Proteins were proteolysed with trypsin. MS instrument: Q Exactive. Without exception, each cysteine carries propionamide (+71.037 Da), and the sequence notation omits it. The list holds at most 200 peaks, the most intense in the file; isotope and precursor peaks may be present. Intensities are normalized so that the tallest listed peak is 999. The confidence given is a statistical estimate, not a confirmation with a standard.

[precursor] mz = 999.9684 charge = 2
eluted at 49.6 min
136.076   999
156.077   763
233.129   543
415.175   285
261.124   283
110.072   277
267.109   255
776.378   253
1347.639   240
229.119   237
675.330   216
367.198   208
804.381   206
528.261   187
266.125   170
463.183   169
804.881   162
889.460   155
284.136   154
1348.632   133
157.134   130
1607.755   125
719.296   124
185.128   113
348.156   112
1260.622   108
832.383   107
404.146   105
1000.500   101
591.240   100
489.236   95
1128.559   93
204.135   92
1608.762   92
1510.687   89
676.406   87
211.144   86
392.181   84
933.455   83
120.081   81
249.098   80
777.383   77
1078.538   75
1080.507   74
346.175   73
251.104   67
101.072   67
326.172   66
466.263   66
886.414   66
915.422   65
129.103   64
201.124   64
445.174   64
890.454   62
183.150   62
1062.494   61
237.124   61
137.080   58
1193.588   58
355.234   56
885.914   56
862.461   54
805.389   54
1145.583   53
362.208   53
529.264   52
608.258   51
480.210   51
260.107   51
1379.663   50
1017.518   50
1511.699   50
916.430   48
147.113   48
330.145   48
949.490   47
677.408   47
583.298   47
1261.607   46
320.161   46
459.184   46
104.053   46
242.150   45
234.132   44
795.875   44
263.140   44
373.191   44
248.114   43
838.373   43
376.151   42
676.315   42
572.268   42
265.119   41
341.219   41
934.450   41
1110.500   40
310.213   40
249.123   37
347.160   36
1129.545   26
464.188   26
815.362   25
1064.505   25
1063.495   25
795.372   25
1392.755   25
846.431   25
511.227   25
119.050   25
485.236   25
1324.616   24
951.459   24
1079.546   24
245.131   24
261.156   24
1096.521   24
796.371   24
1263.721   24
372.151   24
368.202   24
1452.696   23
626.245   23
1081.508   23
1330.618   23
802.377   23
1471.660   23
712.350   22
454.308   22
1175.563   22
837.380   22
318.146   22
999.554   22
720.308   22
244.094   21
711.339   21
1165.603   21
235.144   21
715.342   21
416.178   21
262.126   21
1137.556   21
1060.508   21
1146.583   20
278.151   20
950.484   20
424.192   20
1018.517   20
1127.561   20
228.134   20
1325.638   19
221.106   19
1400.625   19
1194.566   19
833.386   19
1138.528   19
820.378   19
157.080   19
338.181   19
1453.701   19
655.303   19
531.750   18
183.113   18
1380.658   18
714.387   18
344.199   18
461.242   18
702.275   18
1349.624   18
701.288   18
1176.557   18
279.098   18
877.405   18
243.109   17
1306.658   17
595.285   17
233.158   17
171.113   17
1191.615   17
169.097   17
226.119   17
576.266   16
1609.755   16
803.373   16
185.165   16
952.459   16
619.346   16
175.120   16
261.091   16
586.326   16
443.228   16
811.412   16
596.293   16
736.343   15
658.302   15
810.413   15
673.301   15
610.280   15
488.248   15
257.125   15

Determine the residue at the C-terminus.
Histidine, written H.

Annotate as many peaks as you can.
immonium Q at 101.07, immonium M at 104.05, immonium H at 110.07, immonium F at 120.08, immonium Y at 136.08, immonium Y isotope at 137.08, y1 at 156.08, y1 isotope at 157.08, a2 at 201.12, b2 at 229.12, internal-YP-CO at 233.13, internal-YP-CO isotope at 234.13, internal-QL at 242.15, internal-DQ at 244.09, internal-LM at 245.13, internal-TF at 249.12, internal-YS at 251.10, internal-QQ at 257.13, internal-MQ at 260.11, internal-YP at 261.12, internal-YP isotope at 262.13, y2-H2O at 266.13, y2-NH3 at 267.11, internal-DY at 279.10, y2 at 284.14, internal-PYS-H2O at 330.15, internal-LTF-H2O at 344.20, internal-PYS at 348.16, internal-LTF at 362.21, internal-DQQ at 372.15, internal-LMQ at 373.19, internal-DYP at 376.15, b3 at 392.18, y3 at 415.18, y3 isotope at 416.18, internal-SDQQ at 459.18, a4 at 461.24, internal-PYSD at 463.18, internal-PYSD isotope at 464.19, internal-DQQL at 485.24, b4 at 489.24, y4 at 528.26, y4 isotope at 529.26, internal-PYSDQ at 591.24, y5-NH3 at 658.30, y5 at 675.33, internal-PYSDQQ at 719.30, y6 at 776.38, y6 isotope at 777.38, y13-H2O 2+ at 795.37, y13-NH3 2+ at 795.88, y13-NH3 2+ isotope at 796.37, y13 2+ at 804.38, y13 2+ isotope at 804.88, y13 2+ 2nd isotope at 805.39, y14-NH3 2+ at 877.41, y14 2+ at 885.91, y14 2+ isotope at 886.41, y7 at 889.46, y8 at 1017.52, y8 isotope at 1018.52, y9-H2O at 1127.56, y9-NH3 at 1128.56, y9 at 1145.58, y9 isotope at 1146.58, b11 at 1324.62, y11-NH3 at 1330.62, y11 at 1347.64, y11 isotope at 1348.63, y11 2nd isotope at 1349.62, y13 at 1607.76, y13 isotope at 1608.76, y13 2nd isotope at 1609.76

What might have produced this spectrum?
LDYPYSDQQLTFLMQH
Confidence in the match: very high

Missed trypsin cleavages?
No missed cleavages.

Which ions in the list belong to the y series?
y1, y2, y3, y4, y5, y6, y7, y8, y9, y11, y13 and y14.

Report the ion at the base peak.
At m/z 136.076: immonium Y, corresponding to the immonium ion of tyrosine.